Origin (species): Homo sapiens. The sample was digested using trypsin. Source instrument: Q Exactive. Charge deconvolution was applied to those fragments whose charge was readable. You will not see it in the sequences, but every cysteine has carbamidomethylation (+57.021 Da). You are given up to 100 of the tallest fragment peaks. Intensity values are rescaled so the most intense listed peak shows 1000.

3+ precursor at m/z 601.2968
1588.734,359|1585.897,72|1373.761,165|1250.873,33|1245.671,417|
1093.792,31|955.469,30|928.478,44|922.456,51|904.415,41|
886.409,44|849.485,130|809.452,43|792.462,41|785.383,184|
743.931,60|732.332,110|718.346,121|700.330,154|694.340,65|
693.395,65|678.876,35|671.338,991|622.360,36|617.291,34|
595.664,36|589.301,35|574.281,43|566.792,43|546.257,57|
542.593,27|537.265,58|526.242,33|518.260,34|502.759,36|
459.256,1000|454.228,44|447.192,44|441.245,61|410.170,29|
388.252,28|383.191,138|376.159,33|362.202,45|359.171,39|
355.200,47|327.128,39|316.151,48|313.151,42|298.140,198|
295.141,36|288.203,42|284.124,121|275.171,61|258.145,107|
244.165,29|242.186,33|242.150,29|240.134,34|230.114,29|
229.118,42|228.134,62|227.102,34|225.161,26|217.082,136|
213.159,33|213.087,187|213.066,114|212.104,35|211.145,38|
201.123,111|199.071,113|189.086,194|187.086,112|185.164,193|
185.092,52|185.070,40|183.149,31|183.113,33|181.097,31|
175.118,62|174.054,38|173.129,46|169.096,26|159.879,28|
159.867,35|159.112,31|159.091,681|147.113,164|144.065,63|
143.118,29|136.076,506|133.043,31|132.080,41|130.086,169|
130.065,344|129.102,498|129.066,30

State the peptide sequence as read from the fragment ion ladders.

Neutral mass 1800.869 Da (precursor m/z 601.2968, 3+).

With water plus a proton (19.018) as the starting point, the y ladder from the C-terminus reads:
y1 147.113: +128.095 = K
y2 275.171: +128.058 = Q
y3 362.202: +87.031 = S
y4 459.256: +97.054 = P
y5 574.281: +115.025 = D
y6 671.338: +97.057 = P
y7 785.383: +114.045 = N
From the final y ion to the full peptide (MH+): 1016.49 = an unresolved gap

b ladder, starting at 1.007 for a proton, read from the N-terminus:
b 447.192: +446.185 = an unresolved gap
b 546.257: +99.065 = V
b 617.291: +71.034 = A
b 718.346: +101.055 = T
b 904.415: +186.069 = W

Across the two ladders, b 904.415 to the complement of y 785.383: 113.09 = L/I

From these steps alone: <gap 446.185>VATWLNPDPSQK. Read L as L or I.

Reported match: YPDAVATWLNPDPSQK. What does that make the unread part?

446.185 Da is YPDA, whose residues add up to 446.180.
The whole peptide comes to 1800.868 Da, against 1800.869 measured.

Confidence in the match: 99%
Peak assignments: y1-H2O at 129.102, y1-NH3 at 130.086, imm(Y) at 136.076, y1 at 147.113, imm(W) at 159.091, internal PS at 185.092, internal NP at 212.104, internal PD at 213.087, internal LN at 228.134, internal AVA at 242.150, y2-NH3 at 258.145, y2 at 275.171, internal PDA at 284.124, internal PSQ-H2O at 295.141, internal PSQ at 313.151, internal NPD at 327.128, internal ATW at 359.171, y3 at 362.202, internal PDAV at 383.191, y4-H2O at 441.245, b4 at 447.192, internal PDAVA at 454.228, y4 at 459.256, a5 at 518.260, b5 at 546.257, y5 at 574.281, a6 at 589.301, b6 at 617.291, y6 at 671.338, b7-H2O at 700.330, b7 at 718.346, y7 at 785.383, b8-H2O at 886.409, b8 at 904.415